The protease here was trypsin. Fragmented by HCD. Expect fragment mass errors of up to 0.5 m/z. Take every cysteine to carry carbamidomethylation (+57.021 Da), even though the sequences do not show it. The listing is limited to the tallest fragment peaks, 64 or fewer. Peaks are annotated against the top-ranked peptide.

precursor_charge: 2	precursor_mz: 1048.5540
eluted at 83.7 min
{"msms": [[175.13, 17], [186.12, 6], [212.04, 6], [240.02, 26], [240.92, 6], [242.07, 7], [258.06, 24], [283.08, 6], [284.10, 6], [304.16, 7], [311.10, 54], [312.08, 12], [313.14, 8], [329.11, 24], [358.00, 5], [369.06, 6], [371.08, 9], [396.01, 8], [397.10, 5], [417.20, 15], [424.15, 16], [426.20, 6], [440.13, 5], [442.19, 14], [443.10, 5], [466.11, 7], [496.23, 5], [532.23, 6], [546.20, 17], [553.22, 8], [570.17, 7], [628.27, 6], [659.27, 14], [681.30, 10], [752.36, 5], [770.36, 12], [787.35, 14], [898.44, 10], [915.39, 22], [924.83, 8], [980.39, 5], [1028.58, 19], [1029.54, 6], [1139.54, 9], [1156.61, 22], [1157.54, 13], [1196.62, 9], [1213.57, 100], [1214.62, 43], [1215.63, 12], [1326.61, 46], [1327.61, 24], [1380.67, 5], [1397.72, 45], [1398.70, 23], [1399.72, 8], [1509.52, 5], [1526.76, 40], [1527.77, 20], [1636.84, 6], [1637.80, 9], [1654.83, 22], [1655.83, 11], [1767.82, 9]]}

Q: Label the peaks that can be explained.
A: 1213.57: y10, 311.10: b3-H2O, 1326.61: y11, 1397.72: y12, 1214.62: y10 isotope, 1526.76: y13, 240.02: b2-H2O, 258.06: b2, 329.11: b3, 1327.61: y11 isotope, 1398.70: y12 isotope, 915.39: y7, 1156.61: y9, 1654.83: y14, 1527.77: y13 isotope, 1028.58: y8, 546.20: y4, 175.13: y1, 424.15: b4-H2O, 417.20: y3, 442.19: b4, 659.27: y5, 787.35: y6, 1157.54: y9 isotope, 770.36: b7, 1655.83: y14 isotope, 898.44: y7-NH3, 681.30: b6-H2O, 1767.82: y15, 1196.62: y10-NH3, 1139.54: y9-NH3, 1637.80: y14-NH3, 553.22: b5-NH3, 304.16: y2, 570.17: b5, 1636.84: y14-H2O, 1029.54: y8 isotope, 752.36: b7-H2O, 443.10: b4 isotope, 1380.67: y12-NH3

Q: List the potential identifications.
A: EQALQEALGQLQQLELER
Confidence: confident, 99%

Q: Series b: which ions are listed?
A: b2, b3, b4, b5 and b7.